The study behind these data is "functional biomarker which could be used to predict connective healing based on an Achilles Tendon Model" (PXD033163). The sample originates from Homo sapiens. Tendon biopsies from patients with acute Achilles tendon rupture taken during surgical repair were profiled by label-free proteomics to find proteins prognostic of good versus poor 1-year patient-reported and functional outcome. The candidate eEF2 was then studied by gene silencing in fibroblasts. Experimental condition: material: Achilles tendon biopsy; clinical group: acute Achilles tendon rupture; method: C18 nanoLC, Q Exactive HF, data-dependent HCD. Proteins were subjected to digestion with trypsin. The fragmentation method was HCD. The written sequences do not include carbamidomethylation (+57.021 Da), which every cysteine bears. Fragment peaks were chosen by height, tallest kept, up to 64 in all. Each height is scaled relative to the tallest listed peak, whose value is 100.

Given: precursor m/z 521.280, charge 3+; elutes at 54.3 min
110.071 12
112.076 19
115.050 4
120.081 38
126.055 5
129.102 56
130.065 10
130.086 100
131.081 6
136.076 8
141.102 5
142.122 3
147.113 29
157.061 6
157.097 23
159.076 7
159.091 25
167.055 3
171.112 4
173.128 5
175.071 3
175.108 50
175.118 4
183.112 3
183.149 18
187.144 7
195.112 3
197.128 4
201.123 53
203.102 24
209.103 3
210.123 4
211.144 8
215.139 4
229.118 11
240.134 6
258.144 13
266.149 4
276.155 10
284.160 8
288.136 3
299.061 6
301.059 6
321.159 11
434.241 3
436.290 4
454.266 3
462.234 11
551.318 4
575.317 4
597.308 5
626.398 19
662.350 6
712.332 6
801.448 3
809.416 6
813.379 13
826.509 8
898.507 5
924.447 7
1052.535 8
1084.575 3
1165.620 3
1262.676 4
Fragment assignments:
120.081,F immonium
129.102,y1-H2O
130.086,y1-NH3
147.113,y1
159.091,W immonium
173.128,internal SL-CO
175.108,a2
183.112,internal SL-H2O
183.149,internal PL-CO
195.112,internal PP
201.123,internal SL
203.102,b2
211.144,internal PL
258.144,y2-H2O
276.155,y2
436.290,internal PPLK
454.266,internal PLKD
462.234,y3
551.318,internal PPLKD
575.317,y4
662.350,y5
809.416,y6
924.447,y7
1052.535,y8
1165.620,y9
1262.676,y10
Possible identities:
#1 TTPPLKDFSLWEK | 99%
Mods: none
Elemental formula: C74H112N16O21
Calculated monoisotopic mass: 1560.8188 Da
Cleavages seen: 11 of 12
From protein: Apolipoprotein B-100 (APOB, P04114)
Organism: Homo sapiens
Residues whose order the peaks leave open: none